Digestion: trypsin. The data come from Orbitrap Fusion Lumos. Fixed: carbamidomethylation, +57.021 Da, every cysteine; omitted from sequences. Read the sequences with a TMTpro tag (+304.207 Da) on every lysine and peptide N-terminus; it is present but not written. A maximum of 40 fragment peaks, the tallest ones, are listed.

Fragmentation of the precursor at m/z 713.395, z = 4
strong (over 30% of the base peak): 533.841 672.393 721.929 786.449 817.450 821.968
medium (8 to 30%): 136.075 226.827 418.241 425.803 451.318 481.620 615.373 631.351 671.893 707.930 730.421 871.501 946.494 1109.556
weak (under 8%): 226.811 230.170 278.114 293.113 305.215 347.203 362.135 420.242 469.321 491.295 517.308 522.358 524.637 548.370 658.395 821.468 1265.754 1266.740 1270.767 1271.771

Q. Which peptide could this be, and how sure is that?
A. {"LKSEYNVEAVYESVNVATAR": "near certain"}

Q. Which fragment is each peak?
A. 136.075: immonium Y | 278.114: internal YN | 293.113: internal EY | 305.215: cleaved tag | 347.203: y3 | 418.241: y4 | 425.803: b2^2+ | 469.321: b3^2+ | 517.308: y5 | 533.841: b4^2+ | 615.373: b5^2+ | 631.351: y6 | 672.393: b6^2+ | 721.929: b7^2+ | 730.421: y7 | 786.449: b8^2+ | 817.450: y8 | 821.968: b9^2+ | 871.501: b10^2+ | 946.494: y9 | 1109.556: y10

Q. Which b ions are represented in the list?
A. b2, b3, b4, b5, b6, b7, b8, b9 and b10.